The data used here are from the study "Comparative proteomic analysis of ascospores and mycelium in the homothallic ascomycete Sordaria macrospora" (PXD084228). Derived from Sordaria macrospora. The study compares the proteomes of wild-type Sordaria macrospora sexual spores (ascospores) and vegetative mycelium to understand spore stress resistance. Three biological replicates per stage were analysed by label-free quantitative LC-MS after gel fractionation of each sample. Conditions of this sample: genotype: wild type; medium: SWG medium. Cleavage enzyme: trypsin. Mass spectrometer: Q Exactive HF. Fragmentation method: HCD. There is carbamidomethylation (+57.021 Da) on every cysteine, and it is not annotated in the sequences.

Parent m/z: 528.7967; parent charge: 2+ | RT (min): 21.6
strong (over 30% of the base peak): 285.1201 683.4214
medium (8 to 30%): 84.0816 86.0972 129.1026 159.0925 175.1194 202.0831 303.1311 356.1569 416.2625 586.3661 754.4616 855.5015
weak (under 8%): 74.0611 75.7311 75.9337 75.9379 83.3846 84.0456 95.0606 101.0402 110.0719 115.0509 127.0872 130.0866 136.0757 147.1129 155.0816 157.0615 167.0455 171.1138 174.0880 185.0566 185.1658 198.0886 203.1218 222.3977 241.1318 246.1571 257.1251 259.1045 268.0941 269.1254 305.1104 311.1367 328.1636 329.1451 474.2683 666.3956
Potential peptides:
* SNTAPGIGLAR, probability 99%
Mods: none
Formula: C44H77N15O15
Monoisotopic mass: 1055.5724 Da
Explained intensity: 71%
Species: Sordaria macrospora
Observed mass: 1055.579 Da
Residues whose order the peaks leave open: S1-N2, G6-I7, G8-L9
Peaks accounted for:
ion	m/z
y1	175.1194
y2	246.1571
y4	416.2625
y6	586.3661
y7	683.4214
y8	754.4616
y9	855.5015
b2	202.0831
b3	303.1311
y7-NH3	666.3956
b2-NH3	185.0566
b3-H2O	285.1201
b4-H2O	356.1569
a2	174.0880
internal-PG-CO	127.0872
internal-PG	155.0816
internal-GI	171.1138
imm T	74.0611
imm L/I	86.0972